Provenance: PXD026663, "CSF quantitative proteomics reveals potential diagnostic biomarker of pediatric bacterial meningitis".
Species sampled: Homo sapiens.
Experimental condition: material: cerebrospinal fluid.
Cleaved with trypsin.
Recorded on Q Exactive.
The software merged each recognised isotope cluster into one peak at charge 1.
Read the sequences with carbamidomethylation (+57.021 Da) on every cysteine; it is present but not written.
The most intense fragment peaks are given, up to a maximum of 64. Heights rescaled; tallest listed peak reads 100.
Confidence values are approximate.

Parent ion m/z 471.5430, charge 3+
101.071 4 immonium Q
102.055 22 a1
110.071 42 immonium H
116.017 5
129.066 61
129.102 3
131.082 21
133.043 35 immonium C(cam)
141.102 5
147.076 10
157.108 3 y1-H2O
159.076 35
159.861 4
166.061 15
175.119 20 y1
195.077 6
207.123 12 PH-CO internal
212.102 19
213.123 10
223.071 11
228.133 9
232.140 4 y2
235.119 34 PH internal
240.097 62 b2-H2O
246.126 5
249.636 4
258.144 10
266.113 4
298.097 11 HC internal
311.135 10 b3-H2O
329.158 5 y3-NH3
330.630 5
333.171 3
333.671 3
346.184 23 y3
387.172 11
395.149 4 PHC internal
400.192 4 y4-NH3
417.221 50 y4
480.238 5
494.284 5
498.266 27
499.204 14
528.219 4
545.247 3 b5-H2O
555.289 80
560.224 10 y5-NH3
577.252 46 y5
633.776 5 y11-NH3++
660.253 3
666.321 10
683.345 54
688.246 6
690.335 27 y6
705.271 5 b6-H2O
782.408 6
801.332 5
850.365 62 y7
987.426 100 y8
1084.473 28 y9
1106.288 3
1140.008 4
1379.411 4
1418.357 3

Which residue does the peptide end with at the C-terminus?
Arginine (R)

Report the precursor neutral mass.
First m/z − 1.00728, then × 3: 1411.607 Da.

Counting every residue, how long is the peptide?
It contains 12 residues.

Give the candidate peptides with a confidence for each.
EQAPHCICANGR
Match confidence: near certain

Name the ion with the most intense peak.
m/z 987.426: y8, the last 8 residues (HCICANGR), charge 1+.

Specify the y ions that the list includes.
y1, y2, y3, y4, y5, y6, y7, y8 and y9.